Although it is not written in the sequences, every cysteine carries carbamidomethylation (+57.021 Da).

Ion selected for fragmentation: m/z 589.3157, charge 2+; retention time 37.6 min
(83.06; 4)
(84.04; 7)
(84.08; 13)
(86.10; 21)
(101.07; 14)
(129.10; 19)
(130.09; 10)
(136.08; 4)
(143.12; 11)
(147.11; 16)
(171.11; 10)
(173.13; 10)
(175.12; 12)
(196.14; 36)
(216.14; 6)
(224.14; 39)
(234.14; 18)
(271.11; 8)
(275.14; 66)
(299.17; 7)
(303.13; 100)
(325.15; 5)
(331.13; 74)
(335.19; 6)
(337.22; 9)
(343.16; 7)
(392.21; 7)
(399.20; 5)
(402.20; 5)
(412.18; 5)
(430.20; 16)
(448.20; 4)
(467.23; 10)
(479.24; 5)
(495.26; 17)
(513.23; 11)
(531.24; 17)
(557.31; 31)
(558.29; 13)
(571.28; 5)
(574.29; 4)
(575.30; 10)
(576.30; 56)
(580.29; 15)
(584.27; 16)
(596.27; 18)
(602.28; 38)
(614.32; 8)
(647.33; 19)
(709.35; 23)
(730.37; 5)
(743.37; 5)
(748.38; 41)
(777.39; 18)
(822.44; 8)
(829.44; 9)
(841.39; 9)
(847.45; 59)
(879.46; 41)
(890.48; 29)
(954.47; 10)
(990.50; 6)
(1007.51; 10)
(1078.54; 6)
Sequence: VAQGLLEYER 0.99
Theoretical neutral mass: 1176.6139 Da | Intensity explained: 19% | Bond coverage: 7 of 9 | Neutral mass: 1176.617 Da | Order not shown by the fragments: V1-A2, Y8-E9
Peaks accounted for: 879.46 is y7+, 709.35 is y5+, 86.10 is imm(L/I), 596.27 is y4+, 495.26 is y8-H2O++, 101.07 is imm(Q), 175.12 is y1+, 143.12 is a2+, 1007.51 is y8+, 467.23 is y3+, 171.11 is b2+, 822.44 is y6+, 84.04 is imm(E-H2O), 299.17 is b3+, 990.50 is y8-NH3+, 136.08 is imm(Y)

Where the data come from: The analysed material came from Sordaria macrospora. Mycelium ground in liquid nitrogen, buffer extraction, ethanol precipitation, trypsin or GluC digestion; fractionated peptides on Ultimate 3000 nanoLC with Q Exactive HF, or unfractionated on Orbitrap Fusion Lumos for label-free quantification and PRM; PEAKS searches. The sample: strain: R19027 (wild type); genotype: wild type; genome: PRJNA391581; material: mycelium; time: 7 days; medium: BMM liquid medium; method: trypsin digestion, pH 8. Digested with trypsin.